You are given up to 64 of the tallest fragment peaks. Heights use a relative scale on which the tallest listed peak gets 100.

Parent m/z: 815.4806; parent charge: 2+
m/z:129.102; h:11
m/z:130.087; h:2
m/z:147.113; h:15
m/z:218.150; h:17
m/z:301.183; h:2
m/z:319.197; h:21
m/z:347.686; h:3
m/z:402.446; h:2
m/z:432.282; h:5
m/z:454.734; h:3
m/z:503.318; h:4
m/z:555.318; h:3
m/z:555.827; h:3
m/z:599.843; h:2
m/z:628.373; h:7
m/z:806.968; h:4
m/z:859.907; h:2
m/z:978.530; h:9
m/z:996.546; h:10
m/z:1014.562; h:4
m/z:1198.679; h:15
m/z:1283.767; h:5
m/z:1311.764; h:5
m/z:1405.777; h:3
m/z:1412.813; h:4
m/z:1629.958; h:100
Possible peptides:
1. RVSALTPSTTLAITAK, 90%
Modifications: none; Elemental formula: C71H128N20O23; Calculated monoisotopic mass: 1628.9461 Da; Explained intensity: 90%; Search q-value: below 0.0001; From protein: Aspartate aminotransferase (aspB, P53001); Location: 6-21; Protein's organism: Bacillus subtilis
What each peak is:
m/z:129.102; h:11; ann:y1-H2O
m/z:130.087; h:2; ann:y1-NH3
m/z:147.113; h:15; ann:y1
m/z:218.150; h:17; ann:y2
m/z:301.183; h:2; ann:unassigned
m/z:319.197; h:21; ann:y3
m/z:347.686; h:3; ann:unassigned
m/z:402.446; h:2; ann:unassigned
m/z:432.282; h:5; ann:y4
m/z:454.734; h:3; ann:unassigned
m/z:503.318; h:4; ann:y5
m/z:555.318; h:3; ann:b11-H2O++
m/z:555.827; h:3; ann:unassigned
m/z:599.843; h:2; ann:b12++
m/z:628.373; h:7; ann:b6
m/z:806.968; h:4; ann:prec-NH3++
m/z:859.907; h:2; ann:unassigned
m/z:978.530; h:9; ann:unassigned
m/z:996.546; h:10; ann:b10-H2O
m/z:1014.562; h:4; ann:b10
m/z:1198.679; h:15; ann:b12
m/z:1283.767; h:5; ann:a13
m/z:1311.764; h:5; ann:b13
m/z:1405.777; h:3; ann:unassigned
m/z:1412.813; h:4; ann:b14
m/z:1629.958; h:100; ann:prec

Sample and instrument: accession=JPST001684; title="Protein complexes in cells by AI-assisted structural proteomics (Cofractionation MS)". The sample was sourced from Bacillus subtilis subsp. subtilis str. 168. Conditions of this sample: strain: 168. Enzyme: trypsin. The spectra were recorded on Q Exactive.